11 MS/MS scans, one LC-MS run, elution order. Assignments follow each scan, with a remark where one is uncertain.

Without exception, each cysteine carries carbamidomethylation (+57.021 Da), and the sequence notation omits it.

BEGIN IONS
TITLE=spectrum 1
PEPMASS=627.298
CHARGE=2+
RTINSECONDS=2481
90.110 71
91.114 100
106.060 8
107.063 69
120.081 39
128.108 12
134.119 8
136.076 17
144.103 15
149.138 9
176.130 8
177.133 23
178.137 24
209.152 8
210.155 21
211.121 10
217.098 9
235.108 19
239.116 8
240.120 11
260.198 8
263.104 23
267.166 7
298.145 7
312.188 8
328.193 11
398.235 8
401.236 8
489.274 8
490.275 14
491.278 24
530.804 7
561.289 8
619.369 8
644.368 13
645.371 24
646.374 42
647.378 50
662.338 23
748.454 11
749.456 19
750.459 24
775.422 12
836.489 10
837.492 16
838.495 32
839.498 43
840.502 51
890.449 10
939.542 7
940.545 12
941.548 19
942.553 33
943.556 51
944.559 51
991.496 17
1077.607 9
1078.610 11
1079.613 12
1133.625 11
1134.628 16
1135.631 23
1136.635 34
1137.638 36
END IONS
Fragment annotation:
* 260.198 = y2
* 561.289 = y5
* 662.338 = y6
* 775.422 = y7
* 890.449 = y8
* 991.496 = y9
* 263.104 = b2
* 235.108 = a2
* 120.081 = immonium F
Interpretation: FDTDLTADDLK [90%]
Molecular formula: C54H84N12O22
Explained intensity: 12%
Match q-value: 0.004

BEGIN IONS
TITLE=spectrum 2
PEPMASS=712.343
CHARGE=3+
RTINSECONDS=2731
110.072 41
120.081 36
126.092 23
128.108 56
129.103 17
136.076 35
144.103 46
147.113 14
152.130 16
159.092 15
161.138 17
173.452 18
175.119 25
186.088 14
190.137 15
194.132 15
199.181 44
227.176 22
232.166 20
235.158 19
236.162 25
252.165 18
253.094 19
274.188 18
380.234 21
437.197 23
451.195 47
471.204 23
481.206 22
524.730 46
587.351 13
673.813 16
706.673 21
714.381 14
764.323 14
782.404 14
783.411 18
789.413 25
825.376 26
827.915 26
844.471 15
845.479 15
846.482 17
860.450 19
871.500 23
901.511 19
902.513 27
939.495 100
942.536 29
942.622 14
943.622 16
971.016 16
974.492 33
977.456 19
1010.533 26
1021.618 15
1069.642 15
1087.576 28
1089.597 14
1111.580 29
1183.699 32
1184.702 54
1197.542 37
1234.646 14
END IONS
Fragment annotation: none
Interpretation: unassigned

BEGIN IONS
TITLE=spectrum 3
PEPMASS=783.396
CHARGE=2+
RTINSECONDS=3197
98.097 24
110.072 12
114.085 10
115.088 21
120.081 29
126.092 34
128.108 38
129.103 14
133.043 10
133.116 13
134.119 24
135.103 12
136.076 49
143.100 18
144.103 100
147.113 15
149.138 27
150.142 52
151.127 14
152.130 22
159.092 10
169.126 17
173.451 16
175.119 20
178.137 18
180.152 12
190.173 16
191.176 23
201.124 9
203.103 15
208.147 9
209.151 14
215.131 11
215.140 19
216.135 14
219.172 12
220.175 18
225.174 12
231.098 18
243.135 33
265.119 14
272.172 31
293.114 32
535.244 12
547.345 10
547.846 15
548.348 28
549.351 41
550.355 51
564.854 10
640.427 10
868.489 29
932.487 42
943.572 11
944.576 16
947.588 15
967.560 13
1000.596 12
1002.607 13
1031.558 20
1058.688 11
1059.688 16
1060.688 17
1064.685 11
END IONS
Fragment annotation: none
Interpretation: unidentified

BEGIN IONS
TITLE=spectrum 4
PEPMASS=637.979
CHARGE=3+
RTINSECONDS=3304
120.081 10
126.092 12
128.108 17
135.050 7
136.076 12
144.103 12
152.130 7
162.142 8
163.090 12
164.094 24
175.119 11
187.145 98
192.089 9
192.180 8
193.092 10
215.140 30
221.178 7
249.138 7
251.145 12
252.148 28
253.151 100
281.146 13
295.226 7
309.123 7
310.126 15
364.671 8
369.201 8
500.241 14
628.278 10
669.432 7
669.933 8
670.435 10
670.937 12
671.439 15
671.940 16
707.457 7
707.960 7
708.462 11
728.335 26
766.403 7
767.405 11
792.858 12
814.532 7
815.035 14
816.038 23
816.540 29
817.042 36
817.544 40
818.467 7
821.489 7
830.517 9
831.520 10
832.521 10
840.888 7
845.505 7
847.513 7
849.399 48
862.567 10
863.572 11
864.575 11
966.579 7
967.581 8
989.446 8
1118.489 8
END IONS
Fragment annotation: none
Interpretation: none found

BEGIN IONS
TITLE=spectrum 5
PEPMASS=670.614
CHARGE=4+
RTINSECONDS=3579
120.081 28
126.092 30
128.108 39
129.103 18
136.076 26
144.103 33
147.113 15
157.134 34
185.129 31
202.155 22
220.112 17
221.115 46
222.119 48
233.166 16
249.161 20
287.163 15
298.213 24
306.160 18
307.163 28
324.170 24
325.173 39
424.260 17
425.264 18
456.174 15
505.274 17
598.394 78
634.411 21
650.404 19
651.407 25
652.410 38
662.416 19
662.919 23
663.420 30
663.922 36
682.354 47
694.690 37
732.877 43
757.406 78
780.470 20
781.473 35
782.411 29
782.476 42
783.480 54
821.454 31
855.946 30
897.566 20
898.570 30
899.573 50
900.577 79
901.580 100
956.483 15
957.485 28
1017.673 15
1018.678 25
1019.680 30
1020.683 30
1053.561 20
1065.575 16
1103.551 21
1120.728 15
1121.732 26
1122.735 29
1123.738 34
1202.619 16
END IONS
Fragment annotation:
* 147.113 = y1
* 956.483 = y8
* 1103.551 = y9
* 1202.619 = y10
* 757.406 = y13++
* 505.274 = y13+++
* 957.485 = y17++
* 694.690 = y19+++
* 598.394 = b6
* 1053.561 = b11
* 129.103 = y1-H2O
* 120.081 = immonium F
Interpretation: KVVISAPAGN(deam)DLPTIVFNTNHETLK [85%]
Molecular formula: C120H195N31O38
Explained intensity: 19%
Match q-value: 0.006

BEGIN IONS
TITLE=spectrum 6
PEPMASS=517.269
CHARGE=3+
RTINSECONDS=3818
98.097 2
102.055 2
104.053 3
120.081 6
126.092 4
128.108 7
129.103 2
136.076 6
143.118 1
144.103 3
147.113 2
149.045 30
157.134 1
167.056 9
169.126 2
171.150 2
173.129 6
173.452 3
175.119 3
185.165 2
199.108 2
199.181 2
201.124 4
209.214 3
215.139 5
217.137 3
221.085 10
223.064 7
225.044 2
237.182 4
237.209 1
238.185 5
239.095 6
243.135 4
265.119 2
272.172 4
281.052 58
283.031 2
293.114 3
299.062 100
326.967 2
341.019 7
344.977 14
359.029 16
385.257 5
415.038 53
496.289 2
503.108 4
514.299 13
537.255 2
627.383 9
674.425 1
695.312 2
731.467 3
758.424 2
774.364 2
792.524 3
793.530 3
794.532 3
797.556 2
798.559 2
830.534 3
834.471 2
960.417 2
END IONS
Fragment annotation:
* 175.119 = y1
* 272.172 = y2
* 385.257 = y3
* 514.299 = y4
* 627.383 = y5
* 758.424 = y6
* 243.135 = b2
* 496.289 = y4-H2O
* 774.364 = b7-H2O
* 215.139 = a2
* 102.055 = immonium E
* 104.053 = immonium M
* 136.076 = immonium Y
Interpretation: LD(me)YEVGTMIEIPR [40%]

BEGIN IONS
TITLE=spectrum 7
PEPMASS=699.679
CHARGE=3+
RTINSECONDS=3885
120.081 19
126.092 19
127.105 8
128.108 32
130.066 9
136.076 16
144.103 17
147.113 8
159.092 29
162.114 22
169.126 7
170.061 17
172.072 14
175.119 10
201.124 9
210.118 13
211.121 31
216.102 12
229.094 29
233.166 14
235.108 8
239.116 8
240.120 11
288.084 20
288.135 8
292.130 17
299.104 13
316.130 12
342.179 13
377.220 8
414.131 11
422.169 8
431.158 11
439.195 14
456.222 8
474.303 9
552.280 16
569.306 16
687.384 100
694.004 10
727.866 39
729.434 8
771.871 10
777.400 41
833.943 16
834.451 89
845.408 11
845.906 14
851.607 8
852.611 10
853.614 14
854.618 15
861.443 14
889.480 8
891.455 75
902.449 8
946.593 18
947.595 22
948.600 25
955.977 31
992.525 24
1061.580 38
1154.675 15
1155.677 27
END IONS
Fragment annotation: none
Interpretation: unassigned

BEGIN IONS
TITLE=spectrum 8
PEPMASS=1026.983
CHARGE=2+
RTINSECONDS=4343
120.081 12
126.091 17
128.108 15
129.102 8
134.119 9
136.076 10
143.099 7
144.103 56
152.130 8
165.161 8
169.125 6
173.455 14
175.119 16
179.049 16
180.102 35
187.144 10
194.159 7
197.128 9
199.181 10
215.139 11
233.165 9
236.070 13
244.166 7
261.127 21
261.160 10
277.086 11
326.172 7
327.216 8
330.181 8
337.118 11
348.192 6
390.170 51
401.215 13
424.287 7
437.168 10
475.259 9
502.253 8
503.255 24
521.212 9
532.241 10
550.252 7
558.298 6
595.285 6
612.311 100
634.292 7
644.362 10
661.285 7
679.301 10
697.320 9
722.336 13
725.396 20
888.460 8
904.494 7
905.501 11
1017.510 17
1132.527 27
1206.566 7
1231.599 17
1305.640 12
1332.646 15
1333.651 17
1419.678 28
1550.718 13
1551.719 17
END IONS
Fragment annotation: none
Interpretation: no confident match

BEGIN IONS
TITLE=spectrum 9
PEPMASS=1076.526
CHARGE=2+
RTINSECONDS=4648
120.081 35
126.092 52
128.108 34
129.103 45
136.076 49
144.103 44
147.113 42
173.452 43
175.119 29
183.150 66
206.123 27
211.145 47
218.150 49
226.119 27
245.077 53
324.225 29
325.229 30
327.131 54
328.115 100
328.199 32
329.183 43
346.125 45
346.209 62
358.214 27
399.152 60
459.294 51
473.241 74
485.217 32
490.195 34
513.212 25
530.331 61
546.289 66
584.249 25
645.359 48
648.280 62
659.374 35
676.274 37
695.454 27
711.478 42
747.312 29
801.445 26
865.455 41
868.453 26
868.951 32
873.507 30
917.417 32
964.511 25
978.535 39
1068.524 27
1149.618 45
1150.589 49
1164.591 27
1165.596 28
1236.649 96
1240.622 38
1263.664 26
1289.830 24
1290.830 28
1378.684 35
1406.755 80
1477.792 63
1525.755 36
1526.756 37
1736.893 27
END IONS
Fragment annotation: none
Interpretation: no confident match

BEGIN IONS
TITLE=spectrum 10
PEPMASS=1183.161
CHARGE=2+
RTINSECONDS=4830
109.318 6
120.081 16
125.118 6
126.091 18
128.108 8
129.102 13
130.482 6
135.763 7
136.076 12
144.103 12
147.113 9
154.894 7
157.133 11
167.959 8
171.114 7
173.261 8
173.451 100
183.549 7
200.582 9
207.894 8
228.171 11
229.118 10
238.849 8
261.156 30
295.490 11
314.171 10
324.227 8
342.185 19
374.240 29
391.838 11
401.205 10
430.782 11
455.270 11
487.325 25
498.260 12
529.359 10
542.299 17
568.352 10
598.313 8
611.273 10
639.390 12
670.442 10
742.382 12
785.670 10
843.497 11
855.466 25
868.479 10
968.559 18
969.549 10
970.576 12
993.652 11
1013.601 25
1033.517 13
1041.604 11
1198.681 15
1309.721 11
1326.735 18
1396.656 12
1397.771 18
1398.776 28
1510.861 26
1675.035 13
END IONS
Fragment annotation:
* 147.113 = y1
* 261.156 = y2
* 374.240 = y3
* 487.325 = y4
* 314.171 = b3
* 401.205 = b4
* 498.260 = b5
* 129.102 = y1-H2O
* 868.479 = y17-H2O++
* 157.133 = a2
* 120.081 = immonium F
Interpretation: ALESPLFHIAANAGLEGSVIINK at M+1 [80%]

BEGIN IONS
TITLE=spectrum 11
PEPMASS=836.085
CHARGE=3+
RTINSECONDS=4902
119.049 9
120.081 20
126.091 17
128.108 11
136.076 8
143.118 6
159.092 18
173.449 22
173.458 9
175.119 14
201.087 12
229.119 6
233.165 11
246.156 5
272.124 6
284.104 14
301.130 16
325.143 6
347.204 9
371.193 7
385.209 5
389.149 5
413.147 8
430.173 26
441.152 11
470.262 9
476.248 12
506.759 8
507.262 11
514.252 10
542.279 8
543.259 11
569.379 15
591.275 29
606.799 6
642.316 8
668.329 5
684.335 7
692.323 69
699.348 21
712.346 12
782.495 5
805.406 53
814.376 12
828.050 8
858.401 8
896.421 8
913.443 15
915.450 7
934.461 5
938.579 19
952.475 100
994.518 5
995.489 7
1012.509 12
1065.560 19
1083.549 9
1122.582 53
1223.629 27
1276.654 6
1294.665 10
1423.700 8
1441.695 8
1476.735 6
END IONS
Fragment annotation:
* 175.119 = y1
* 246.156 = y2
* 347.204 = y3
* 476.248 = y4
* 591.275 = y5
* 692.323 = y6
* 805.406 = y7
* 952.475 = y8
* 1065.560 = y9
* 1122.582 = y10
* 1223.629 = y11
* 1294.665 = y12
* 1423.700 = y13
* 301.130 = b2
* 430.173 = b3
* 814.376 = b7
* 913.443 = b8
* 1012.509 = b9
* 1083.549 = b10
* 1441.695 = b14
* 934.461 = y8-H2O
* 1276.654 = y12-H2O
* 1476.735 = y14-H2O
* 284.104 = b2-NH3
* 413.147 = b3-NH3
* 896.421 = b8-NH3
* 995.489 = b9-NH3
* 201.087 = AE internal
* 229.119 = EV internal
* 272.124 = AEA internal
* 371.193 = VAEA internal
* 385.209 = EVGV internal
* 120.081 = immonium F
* 159.092 = immonium W
Interpretation: WNEVGVD(me)VVAEATGIFLTDETAR [35%]; else WNE(me)VGVDVVAEATGIFLTDETAR [5%]
The site of the modification is ambiguous.

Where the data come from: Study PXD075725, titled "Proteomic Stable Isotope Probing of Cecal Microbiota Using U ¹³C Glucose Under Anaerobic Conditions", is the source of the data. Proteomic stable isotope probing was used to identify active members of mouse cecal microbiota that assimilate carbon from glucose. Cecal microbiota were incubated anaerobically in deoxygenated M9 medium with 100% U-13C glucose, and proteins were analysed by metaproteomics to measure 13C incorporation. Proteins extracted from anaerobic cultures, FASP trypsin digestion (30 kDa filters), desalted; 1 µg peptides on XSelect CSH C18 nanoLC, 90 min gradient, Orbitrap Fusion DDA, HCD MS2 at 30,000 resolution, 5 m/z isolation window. Enzyme used for proteolysis: trypsin. Setup: Orbitrap Fusion Lumos, HCD.